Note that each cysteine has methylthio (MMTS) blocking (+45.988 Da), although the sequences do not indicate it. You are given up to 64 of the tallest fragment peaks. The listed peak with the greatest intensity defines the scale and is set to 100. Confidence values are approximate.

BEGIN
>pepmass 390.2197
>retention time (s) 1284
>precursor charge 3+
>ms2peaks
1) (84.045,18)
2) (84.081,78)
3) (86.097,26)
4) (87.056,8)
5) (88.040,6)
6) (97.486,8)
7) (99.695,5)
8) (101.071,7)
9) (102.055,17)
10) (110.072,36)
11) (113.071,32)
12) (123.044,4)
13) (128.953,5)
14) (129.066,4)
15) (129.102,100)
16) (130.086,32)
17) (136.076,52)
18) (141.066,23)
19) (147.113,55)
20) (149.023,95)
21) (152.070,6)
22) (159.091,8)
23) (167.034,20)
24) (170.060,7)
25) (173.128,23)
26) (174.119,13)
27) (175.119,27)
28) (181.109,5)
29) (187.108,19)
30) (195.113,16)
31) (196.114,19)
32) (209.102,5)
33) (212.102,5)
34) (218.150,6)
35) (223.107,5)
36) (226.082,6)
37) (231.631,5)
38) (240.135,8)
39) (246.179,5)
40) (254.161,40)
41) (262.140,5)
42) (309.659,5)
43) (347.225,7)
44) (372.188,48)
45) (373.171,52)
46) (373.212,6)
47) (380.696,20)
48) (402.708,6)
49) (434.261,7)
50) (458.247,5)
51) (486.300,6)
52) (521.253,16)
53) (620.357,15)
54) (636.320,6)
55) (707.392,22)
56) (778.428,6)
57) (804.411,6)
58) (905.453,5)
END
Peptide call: RPHASSVSTVK, probability 99%
Mods: none | Formula: C49H85N17O16 | Explained intensity: 45% | Backbone bonds with an ion: 9 of 10 | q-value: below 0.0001 | Measured neutral mass: 1167.637 Da | Stretches of unproven order: R1-P2
Marked peaks: y1 147.113, y2 246.179, y3 347.225, y3 2+ 174.119, y4 434.261, y6 620.357, y7 707.392, y8 778.428, y9 2+ 458.247, b2 254.161, b3 2+ 196.114, b4 2+ 231.631, b6 636.320, y1-H2O 129.102, y1-NH3 130.086, b3-H2O 373.212, b3-H2O 2+ 187.108, b6-H2O 2+ 309.659, b8-H2O 804.411, b8-H2O 2+ 402.708, b9-H2O 905.453, immonium K-NH3 84.081, immonium H 110.072

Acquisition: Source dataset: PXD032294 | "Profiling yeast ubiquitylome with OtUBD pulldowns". The origin of the sample is Saccharomyces cerevisiae. Sample conditions: material: whole cell lysate, affinity pulldown eluate; medium: YPD; time: mid-exponential phase. Digestion of the proteins employed trypsin. Data acquired on Q Exactive.